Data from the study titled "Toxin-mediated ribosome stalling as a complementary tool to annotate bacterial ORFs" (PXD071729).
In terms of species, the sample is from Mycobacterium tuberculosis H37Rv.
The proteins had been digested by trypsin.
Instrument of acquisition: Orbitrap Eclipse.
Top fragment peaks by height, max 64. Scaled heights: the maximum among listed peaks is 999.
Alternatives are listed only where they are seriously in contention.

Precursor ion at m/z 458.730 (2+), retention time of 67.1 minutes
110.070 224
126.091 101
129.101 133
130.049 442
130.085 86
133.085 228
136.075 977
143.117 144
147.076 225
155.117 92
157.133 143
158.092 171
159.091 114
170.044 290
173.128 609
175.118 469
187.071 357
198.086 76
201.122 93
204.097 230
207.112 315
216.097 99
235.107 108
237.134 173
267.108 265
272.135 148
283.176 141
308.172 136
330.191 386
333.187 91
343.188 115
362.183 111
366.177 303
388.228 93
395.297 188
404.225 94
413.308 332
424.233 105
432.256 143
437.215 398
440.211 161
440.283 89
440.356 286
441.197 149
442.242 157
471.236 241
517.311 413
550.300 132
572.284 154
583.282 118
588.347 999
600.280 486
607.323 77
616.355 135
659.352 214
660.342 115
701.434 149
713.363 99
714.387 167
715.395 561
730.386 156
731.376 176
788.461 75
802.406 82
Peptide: YAVHEIGQ [firm, 99%]
Modified residues: none | Calculated mass: 915.4450 Da | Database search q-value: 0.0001 | From protein: Probable ribonucleotide transport ATP-binding protein mkl (mkl, P9WQL5) | Position in protein: 352-359 | Taxon: Mycobacterium tuberculosis | Order taken from the database: Y1-A2
Peak annotations: H immonium = 110.070 | y1-NH3+ = 130.049 | Y immonium = 136.075 | y1+ = 147.076 | y2-NH3+ = 187.071 | y2+ = 204.097 | a2+ = 207.112 | b2+ = 235.107 | internal AVH = 308.172 | internal VHE = 366.177 | internal AVHE = 437.215 | b4+ = 471.236 | a5+ = 572.284 | y5+ = 583.282 | b5+ = 600.280 | b6+ = 713.363